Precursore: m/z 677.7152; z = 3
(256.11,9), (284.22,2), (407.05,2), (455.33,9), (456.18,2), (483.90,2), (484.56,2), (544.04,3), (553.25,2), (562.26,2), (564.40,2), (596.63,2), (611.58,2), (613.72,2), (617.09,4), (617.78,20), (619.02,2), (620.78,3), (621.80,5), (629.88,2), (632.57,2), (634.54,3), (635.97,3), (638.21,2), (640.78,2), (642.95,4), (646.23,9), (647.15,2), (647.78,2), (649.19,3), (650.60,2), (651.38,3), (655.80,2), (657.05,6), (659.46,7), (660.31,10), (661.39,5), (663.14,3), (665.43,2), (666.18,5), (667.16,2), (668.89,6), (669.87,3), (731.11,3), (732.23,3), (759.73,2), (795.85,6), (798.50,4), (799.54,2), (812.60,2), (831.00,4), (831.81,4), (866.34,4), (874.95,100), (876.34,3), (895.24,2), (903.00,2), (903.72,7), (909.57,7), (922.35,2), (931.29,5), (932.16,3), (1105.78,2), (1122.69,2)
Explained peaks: y9+ = 812.60; y10+ = 909.57; y10++ = 455.33; y13++ = 617.78; y15++ = 731.11; y17++ = 831.00; y18++ = 874.95; b2+ = 284.22; b7+ = 798.50; b10+ = 1122.69; a2+ = 256.11; b7+ isotope = 799.54
Call: [Carbamidomethyl]-ILSAENIPNLPPGGGLAGKR (75%); none of these (25%)

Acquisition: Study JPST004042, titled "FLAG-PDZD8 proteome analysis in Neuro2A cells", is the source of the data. Sample organism: Mus musculus. Sample details: strain: Neuro2A; material: cells; extract: anti-FLAG immunoprecipitate, SDS-PAGE separated. Enzyme used for proteolysis: trypsin. The mass spectrometer used for acquisition was LTQ Orbitrap. Fragments were measured at unit resolution, so match them within 0.5 m/z.